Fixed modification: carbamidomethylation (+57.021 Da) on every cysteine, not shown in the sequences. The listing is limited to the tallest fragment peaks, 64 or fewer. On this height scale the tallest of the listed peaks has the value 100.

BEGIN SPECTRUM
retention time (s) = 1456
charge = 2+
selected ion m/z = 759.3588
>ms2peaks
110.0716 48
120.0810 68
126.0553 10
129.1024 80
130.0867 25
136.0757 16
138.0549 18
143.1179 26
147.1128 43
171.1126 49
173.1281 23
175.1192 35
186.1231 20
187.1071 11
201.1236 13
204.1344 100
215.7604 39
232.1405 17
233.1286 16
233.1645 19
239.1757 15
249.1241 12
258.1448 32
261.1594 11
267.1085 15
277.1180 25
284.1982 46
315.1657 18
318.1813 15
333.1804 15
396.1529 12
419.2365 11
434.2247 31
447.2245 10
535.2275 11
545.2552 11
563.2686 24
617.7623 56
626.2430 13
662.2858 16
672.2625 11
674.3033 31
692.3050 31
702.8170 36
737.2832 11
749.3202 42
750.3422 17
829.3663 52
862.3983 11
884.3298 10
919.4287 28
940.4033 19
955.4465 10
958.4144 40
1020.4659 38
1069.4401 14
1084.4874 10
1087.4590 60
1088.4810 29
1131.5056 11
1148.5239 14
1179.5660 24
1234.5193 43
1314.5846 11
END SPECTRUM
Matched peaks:
y1 147.1128
y2 204.1344
y3 333.1804
y4 434.2247
y5 563.2686
y6 692.3050
y7 829.3663
y8 958.4144
y9 1087.4590
y10 1234.5193
y10++ 617.7623
y11++ 674.3033
y12++ 702.8170
b2 171.1126
b3 284.1982
b8 955.4465
b9 1084.4874
b11 1314.5846
y1-H2O 129.1024
y1-NH3 130.0867
y2-H2O 186.1231
y2-NH3 187.1071
y3-H2O 315.1657
y5-H2O 545.2552
y8-H2O 940.4033
y9-H2O 1069.4401
y9-H2O++ 535.2275
a2 143.1179
parent-H2O++ 750.3422
internal LF-CO 233.1645
internal FE-CO 249.1241
internal LF 261.1594
internal EH 267.1085
internal FE 277.1180
internal GLF 318.1813
internal EEH 396.1529
internal GLFE 447.2245
imm. H 110.0716
imm. F 120.0810
Call: IGLFEEHEETEGK, 99%
PTMs: none
Chemical formula: C66H100N16O25
Calculated monoisotopic mass: 1516.7046 Da
Source protein: Calcium-transporting ATPase (EmuJ_000244800, A0A087W259)
Protein positions: 644-656
Taxon: Echinococcus multilocularis
Observed mass: 1516.703 Da
Stretches of unproven order: none

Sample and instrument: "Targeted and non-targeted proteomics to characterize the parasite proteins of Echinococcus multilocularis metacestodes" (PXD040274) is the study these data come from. Source organism: Echinococcus multilocularis. Sample conditions: material: metacestode vesicle tissue; method: nanoLC C18, Q Exactive, data-dependent label-free. The protease here was trypsin. Fragmentation by HCD.